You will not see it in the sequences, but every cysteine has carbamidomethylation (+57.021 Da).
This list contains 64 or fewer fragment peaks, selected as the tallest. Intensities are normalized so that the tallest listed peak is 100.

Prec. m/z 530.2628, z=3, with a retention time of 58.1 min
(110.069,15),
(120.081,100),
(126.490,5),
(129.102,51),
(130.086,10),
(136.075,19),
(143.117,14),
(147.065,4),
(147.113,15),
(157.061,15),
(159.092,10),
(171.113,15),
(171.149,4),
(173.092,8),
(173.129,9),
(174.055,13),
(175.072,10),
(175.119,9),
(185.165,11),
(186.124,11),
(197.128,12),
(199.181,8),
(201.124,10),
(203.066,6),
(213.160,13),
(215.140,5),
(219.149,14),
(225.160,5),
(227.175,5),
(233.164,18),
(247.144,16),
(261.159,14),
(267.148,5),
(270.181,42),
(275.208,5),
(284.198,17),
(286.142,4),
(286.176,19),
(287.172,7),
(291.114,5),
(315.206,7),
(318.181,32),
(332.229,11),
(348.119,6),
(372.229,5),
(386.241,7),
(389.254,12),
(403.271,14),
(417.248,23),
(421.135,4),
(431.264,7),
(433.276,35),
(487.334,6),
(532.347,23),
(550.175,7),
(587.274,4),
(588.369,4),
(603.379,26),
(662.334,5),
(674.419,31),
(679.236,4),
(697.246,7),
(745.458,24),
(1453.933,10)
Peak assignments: F immonium = 120.08; y1-H2O = 129.10; y4 = 433.28; y7 = 674.42; y6 = 603.38; y8 = 745.46; y5 = 532.35; y1 = 147.11; y3 = 332.23; y1-NH3 = 130.09; W immonium = 159.09; a2 = 175.07; b5 = 697.25; int. TGK = 287.17; y3-NH3 = 315.21; b4 = 550.18; int. VTGK = 386.24; b2 = 203.07; y2 = 275.21; b3 = 421.14; b5-H2O = 679.24
Putative peptide: SDW(diox)EFFAAAVTGKK - probable
PTMs: dioxidation on W3 | Formula: C73H105N17O23 | Mass error: +6.1 ppm | Bonds covered: 12 of 13 | Observed mass: 1587.767 Da

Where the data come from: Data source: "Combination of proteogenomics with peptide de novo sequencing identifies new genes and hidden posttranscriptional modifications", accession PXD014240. The analysed material came from Sordaria macrospora. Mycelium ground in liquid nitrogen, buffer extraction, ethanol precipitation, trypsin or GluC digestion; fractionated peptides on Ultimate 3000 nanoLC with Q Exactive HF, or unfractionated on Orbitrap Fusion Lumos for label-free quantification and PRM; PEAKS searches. Conditions of this sample: strain: R19027 (wild type); genotype: wild type; genome: PRJNA391581; material: mycelium; time: 7 days; medium: BMM liquid medium; method: trypsin digestion, pH 8. Enzymatic digestion was performed using trypsin.